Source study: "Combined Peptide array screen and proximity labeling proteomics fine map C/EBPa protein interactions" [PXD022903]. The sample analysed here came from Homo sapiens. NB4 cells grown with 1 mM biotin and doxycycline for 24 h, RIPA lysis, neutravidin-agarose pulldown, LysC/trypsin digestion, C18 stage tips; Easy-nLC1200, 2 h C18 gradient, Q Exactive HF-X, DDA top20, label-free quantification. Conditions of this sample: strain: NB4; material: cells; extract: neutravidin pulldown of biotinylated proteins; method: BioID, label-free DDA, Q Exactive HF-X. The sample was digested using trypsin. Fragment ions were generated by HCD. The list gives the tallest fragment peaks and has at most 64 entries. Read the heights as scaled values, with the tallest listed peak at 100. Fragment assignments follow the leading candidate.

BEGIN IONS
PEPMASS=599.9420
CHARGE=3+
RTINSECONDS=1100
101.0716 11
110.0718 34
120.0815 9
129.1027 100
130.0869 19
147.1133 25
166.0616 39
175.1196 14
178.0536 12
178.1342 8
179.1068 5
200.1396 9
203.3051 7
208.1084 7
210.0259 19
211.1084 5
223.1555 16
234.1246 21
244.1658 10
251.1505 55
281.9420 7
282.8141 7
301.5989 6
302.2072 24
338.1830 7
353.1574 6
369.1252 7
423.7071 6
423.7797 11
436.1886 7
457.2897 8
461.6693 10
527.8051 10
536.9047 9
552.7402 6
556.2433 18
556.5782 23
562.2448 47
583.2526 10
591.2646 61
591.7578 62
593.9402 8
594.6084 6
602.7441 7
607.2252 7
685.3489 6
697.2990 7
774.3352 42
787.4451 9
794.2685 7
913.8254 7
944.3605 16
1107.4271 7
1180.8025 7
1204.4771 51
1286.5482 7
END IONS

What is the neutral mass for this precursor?
The m/z less the proton mass (1.00728), all multiplied by 3, is 1796.804 Da.

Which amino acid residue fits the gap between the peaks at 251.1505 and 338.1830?
The interval measures 87.0325 and matches serine (S), residue mass 87.0320.

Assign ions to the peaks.
147.1133 -> y1 +K, 436.1886 -> y3 +C(cam)E, 583.2526 -> y4 +F, 697.2990 -> y5 +N, 944.3605 -> y7 +SC(cam), 1107.4271 -> y8 +Y, 1204.4771 -> y9 +P, 602.7441 -> y9^2, 774.3352 -> y13^2, 562.2448 -> y14^3 +H, 251.1505 -> b2 +IH, 338.1830 -> b3 +S, 129.1027 -> y1-H2O, 130.0869 -> y1-NH3, 223.1555 -> a2, 593.9402 -> parent-H2O^3, 353.1574 -> HSGA internal, 110.0718 -> immonium H, 120.0815 -> immonium F

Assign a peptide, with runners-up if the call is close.
IHSGAKPYSC(cam)NFC(cam)EK (prob. 99%)